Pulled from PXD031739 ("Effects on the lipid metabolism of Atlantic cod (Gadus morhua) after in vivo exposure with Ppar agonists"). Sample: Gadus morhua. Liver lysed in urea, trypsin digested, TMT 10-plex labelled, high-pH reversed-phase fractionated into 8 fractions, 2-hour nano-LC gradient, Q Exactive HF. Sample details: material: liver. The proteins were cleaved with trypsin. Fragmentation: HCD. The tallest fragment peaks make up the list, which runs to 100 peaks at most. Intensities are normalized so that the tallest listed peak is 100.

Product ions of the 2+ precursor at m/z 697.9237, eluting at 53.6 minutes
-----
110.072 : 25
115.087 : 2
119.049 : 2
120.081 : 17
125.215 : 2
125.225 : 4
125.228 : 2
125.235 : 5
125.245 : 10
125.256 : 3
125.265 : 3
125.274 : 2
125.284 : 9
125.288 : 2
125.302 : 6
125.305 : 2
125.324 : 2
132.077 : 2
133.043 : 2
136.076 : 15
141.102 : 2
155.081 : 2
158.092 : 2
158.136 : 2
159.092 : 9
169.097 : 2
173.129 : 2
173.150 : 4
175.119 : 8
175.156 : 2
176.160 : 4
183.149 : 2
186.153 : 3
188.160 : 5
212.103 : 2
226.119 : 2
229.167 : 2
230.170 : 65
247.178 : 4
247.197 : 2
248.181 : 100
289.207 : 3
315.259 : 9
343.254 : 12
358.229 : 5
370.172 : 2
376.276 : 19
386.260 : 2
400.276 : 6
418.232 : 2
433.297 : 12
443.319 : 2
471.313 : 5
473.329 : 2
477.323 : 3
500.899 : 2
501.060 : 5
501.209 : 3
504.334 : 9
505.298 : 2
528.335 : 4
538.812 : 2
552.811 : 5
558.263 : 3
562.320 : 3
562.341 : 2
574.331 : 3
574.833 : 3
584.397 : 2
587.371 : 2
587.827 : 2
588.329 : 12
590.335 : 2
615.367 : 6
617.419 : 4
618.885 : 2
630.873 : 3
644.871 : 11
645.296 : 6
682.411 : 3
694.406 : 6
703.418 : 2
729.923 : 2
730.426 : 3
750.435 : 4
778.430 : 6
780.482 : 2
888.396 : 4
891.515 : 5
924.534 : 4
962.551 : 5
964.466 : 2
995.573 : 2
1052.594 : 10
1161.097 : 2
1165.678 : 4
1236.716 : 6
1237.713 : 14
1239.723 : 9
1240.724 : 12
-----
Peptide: [+229.1629]-LGAGSYLAGK[+229.1629]
Conf.: 99%
Could also be: none found
Mods: a TMT 6/10/11-plex tag on the N-terminus and a TMT 6/10/11-plex tag on K10; Chemical formula: C58[13C]8H109N13[15N]2O17; Mass error: -0.5 ppm; Backbone bonds with an ion: 9 of 9; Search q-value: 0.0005; From protein: Glutathione S-transferase rho (LOC115535745, A0A8C5FGB4); Location: 154-163; Species: Gadus morhua; Neutral mass: 1393.833 Da; Order not fixed by the main ion series: none
Peak assignments:
imm(Y) 136.076
whole tag 230.170
a1 315.259
b1 343.254
y1 376.276
b2 400.276
y2 433.297
a3 443.319
b3 471.313
y3 504.334
b4 528.335
a5 587.371
b5 615.367
y4 617.419
a6 750.435
b6 778.430
y5 780.482
b7 891.515
y7 924.534
b8 962.551
y8 995.573
y9 1052.594